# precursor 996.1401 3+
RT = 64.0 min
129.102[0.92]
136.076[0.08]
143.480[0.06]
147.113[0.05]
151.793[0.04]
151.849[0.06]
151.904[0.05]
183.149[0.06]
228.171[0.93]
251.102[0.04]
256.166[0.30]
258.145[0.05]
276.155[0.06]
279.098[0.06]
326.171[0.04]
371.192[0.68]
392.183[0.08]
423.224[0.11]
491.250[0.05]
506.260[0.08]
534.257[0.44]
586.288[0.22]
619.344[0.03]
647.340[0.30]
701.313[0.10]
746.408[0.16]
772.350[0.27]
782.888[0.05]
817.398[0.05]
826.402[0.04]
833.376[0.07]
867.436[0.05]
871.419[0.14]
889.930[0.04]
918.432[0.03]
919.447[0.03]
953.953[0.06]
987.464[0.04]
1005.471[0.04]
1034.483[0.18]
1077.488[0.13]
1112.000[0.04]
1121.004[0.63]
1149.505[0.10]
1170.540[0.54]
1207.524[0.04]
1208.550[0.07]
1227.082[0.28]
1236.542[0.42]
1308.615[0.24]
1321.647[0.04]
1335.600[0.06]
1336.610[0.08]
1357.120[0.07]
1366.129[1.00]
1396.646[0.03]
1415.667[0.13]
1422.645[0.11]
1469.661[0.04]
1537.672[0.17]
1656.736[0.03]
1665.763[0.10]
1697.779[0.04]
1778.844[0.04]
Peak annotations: [(129.102, "a1"), (136.076, "imm(Y)"), (147.113, "y1"), (228.171, "a2"), (251.102, "internal DY-CO"), (256.166, "b2"), (258.145, "y2-H2O"), (276.155, "y2"), (279.098, "internal DY"), (371.192, "b3"), (392.183, "internal DYL"), (423.224, "y3"), (491.250, "internal VDYL"), (506.260, "a4"), (534.257, "b4"), (586.288, "y4"), (619.344, "a5"), (647.340, "b5"), (701.313, "y5"), (746.408, "b6"), (772.350, "y6"), (782.888, "b14^2"), (817.398, "b15-H2O^2"), (826.402, "b15^2"), (871.419, "y7"), (889.930, "y15^2"), (919.447, "b17^2"), (953.953, "y17^2"), (1034.483, "y8"), (1077.488, "y19^2"), (1112.000, "y20-H2O^2"), (1121.004, "y20^2"), (1149.505, "y9"), (1170.540, "y21^2"), (1208.550, "b11"), (1227.082, "y22^2"), (1236.542, "y10"), (1308.615, "y23^2"), (1321.647, "b12"), (1335.600, "y11"), (1336.610, "y11 isotope"), (1357.120, "y24-H2O^2"), (1366.129, "y24^2"), (1415.667, "y25^2"), (1422.645, "y12"), (1537.672, "y13"), (1665.763, "y14"), (1778.844, "y15")]
Suggested sequence: (cam)-VVDYLVSC(cam)SGALKDSVSDYVADYFEK - 85%
Modifications: carbamidomethylation on the N-terminus and carbamidomethylation on C8
Formula: C133H200N30O46S
Share of listed intensity explained: 93%
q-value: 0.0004
Protein: Condensin complex subunit 1 (dpy-28, Q9U2M1)
Location: 109-134
Taxon: Caenorhabditis elegans
Measured neutral mass: 2985.398 Da
Stretches of unproven order: C8-S9, G10-A11

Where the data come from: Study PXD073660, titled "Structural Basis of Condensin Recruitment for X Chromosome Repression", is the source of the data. The biological material was derived from Caenorhabditis elegans. Conditions of this sample: treatment: BS3 cross-linking; dose: 0.5 mM BS3; extract: in-gel trypsin digest of cross-linked bands. Enzymatic digestion was performed using trypsin. Acquisition was done on Orbitrap Ascend.